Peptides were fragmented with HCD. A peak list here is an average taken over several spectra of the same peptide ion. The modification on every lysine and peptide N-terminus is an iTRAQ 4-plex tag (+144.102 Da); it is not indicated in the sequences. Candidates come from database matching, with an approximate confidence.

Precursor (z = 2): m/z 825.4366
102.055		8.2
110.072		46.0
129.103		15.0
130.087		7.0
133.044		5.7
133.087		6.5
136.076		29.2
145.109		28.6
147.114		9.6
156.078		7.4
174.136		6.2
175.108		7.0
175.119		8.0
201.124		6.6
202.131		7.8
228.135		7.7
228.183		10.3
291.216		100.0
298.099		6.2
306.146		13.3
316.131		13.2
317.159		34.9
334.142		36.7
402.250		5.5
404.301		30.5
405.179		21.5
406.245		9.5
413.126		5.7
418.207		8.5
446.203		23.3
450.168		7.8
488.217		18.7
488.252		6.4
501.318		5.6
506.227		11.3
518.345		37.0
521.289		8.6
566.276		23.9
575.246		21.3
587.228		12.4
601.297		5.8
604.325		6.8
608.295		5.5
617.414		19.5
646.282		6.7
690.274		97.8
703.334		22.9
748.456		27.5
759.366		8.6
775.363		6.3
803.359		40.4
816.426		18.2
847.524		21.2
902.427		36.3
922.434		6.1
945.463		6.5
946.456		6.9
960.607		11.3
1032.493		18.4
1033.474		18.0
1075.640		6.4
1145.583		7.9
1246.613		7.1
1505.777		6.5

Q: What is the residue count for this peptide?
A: Its length is 12 residues.

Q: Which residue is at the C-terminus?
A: K, that is, lysine.

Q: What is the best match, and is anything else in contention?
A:
- GDEEDIVMVNLK - confident

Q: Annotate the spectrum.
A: {"102.055": "immonium E", "145.109": "intact tag", "174.136": "a1", "202.131": "b1", "228.135": "NL internal", "291.216": "y1", "317.159": "b2", "404.301": "y2", "418.207": "a3", "446.203": "b3", "501.318": "y3-NH3", "518.345": "y3", "575.246": "b4", "617.414": "y4", "690.274": "b5", "748.456": "y5", "775.363": "a6", "803.359": "b6", "847.524": "y6", "902.427": "b7", "960.607": "y7", "1033.474": "b8", "1075.640": "y8"}

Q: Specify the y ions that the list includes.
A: y1, y2, y3, y4, y5, y6, y7 and y8.

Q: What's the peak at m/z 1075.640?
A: It is y8 at m/z 1075.640: the last 8 residues (DIVMVNLK), charge 1+.